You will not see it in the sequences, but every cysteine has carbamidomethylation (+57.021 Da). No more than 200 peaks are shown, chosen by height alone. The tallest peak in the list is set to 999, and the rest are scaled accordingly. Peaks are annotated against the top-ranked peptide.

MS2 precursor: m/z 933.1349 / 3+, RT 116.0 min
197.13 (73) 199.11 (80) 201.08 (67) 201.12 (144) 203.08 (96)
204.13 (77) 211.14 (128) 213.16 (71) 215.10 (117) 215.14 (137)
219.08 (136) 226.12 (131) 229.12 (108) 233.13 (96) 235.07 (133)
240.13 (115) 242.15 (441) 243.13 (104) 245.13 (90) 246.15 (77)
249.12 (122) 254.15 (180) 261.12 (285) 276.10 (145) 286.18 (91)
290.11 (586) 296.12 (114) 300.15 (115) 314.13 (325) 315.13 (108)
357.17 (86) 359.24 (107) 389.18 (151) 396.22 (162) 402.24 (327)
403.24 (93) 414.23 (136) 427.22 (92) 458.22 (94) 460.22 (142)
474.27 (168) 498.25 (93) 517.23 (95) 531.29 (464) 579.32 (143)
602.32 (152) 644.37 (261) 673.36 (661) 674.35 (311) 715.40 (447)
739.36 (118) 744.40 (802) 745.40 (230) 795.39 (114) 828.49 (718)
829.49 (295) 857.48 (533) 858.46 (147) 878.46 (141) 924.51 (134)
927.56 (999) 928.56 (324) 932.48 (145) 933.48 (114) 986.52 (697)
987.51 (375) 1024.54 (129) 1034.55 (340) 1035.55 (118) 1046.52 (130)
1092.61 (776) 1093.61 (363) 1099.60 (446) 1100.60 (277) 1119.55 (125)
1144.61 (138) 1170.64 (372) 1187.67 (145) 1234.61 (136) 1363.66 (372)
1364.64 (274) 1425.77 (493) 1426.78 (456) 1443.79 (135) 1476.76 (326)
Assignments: y2 +AR = 246.15; y3 +L = 359.24; y4 +D = 474.27; y5 +Q = 602.32; y6 +A = 673.36; y7 +A = 744.40; y8 +I = 857.48; y9 +E = 986.52; y10 +I = 1099.60; y11 +A = 1170.64; b3 +TAL = 286.18; b4 +Q = 414.23; b4-18 = 396.22; internal PTD-18 = 296.12; internal DLA = 300.15; internal PTD = 314.13; internal QID = 357.17; internal PTDL = 427.22; internal PTDLA = 498.25; internal PTD isotope = 315.13; y7 isotope = 745.40; y10 isotope = 1100.60
Peptide call: TALQIDVENGCPTDLAIEIAAQDLAR, probable
Elemental formula: C118H197N33O43S
Theoretical neutral mass: 2796.3964 Da
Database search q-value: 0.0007
Species: Phaeocystis antarctica
Order taken from the database: T1-L3, I5-L15, A25-R26

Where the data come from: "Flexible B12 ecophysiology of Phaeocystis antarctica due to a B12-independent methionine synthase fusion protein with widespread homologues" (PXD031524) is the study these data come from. Derived from Phaeocystis antarctica. The protease here was trypsin. Spectra were acquired on Q Exactive.